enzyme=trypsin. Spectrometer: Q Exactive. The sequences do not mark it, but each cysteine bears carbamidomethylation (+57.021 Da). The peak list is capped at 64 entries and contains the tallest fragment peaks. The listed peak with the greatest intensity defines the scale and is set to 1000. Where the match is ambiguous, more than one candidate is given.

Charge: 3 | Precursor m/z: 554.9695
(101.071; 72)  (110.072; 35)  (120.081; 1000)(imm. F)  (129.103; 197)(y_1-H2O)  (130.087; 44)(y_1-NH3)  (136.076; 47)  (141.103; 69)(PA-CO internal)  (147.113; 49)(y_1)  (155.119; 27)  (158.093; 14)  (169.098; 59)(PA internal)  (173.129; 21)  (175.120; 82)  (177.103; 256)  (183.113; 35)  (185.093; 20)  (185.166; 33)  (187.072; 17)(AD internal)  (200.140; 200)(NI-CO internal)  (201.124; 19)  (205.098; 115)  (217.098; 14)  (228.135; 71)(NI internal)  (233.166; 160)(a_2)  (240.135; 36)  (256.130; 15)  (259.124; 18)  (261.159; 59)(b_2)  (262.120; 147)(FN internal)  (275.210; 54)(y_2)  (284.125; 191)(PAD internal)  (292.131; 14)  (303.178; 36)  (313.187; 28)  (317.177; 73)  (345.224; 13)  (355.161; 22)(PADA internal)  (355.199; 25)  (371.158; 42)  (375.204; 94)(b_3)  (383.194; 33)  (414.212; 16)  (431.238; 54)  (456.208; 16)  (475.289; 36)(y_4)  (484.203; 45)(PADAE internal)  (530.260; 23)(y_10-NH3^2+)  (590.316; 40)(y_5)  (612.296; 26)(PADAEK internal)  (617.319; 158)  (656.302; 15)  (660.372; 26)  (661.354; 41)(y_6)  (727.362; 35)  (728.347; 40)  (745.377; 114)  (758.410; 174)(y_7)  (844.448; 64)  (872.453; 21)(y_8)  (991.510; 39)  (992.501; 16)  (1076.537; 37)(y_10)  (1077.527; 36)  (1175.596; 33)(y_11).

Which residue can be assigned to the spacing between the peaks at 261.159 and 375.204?
The spacing of 114.045 matches asparagine (N), whose residue mass is 114.043.

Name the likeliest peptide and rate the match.
IFNIVGFNPADAEKK
Confidence: 99%
Close rivals: nothing close
Looks chimeric with: GFSPADVFVQWQQR/3 at m/z 555.61, with y_1 = 175.120 | b_2 = 205.098 | b_3 = 292.131 | y_2 = 303.178 | y_3 = 431.238 | y_4 = 617.319 | y_5 = 745.377 | y_6 = 844.448 | y_7 = 991.510